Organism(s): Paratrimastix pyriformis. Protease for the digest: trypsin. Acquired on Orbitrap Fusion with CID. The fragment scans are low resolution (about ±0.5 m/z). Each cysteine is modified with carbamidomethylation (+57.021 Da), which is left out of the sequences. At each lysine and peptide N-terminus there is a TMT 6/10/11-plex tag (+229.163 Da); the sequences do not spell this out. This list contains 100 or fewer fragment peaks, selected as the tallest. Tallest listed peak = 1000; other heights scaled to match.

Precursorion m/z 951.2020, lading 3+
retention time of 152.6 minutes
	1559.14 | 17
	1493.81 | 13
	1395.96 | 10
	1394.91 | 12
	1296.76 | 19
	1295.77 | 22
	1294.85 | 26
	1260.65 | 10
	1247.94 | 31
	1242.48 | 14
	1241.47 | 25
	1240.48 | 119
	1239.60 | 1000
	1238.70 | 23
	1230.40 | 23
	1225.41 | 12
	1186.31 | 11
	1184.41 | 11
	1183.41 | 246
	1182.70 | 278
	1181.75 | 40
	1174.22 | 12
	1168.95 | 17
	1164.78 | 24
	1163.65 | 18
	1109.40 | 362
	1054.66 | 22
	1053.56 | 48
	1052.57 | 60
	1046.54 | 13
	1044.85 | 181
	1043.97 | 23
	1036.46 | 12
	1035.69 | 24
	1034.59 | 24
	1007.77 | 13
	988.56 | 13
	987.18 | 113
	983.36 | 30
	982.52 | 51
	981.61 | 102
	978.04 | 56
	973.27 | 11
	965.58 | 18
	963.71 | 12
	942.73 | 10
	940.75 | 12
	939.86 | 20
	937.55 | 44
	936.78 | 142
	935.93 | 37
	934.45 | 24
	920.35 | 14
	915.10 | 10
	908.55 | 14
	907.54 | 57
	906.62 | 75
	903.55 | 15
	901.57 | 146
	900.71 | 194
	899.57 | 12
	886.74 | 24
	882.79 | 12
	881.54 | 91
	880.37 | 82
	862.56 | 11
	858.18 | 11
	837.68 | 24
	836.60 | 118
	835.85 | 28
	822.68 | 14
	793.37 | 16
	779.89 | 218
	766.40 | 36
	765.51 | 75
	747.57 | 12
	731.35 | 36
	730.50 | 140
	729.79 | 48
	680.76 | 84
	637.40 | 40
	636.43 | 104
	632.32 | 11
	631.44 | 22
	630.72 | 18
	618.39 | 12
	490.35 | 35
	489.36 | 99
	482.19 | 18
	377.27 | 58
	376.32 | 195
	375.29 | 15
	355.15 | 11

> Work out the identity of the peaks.
779.89: b12++, 376.32: y1, 900.71: b14++, 636.43: y3, 981.61: y6, 489.36: y2, 680.76: b10++, 880.37: y5, 906.62: b6, 765.51: y4, 1052.57: y7, 377.27: y1 iso1, 982.52: y6 iso1, 1053.56: y7 iso1, 1181.75: y8, 637.40: y3 iso1, 766.40: y4 iso1, 490.35: y2 iso1, 1294.85: y9, 1034.59: y7-H2O, 1238.70: b20++, 1295.77: y9 iso1

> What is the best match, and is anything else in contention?
HDPTLLPEQVVVLEATDEFIK
Conf.: 99%

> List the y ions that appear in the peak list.
y1, y2, y3, y4, y5, y6, y7, y8 and y9.

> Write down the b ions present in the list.
b6, b10, b12, b14 and b20.

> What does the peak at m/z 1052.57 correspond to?
The annotation at m/z 1052.57 is y7, which stands for the last 7 residues (ATDEFIK), charge 1+.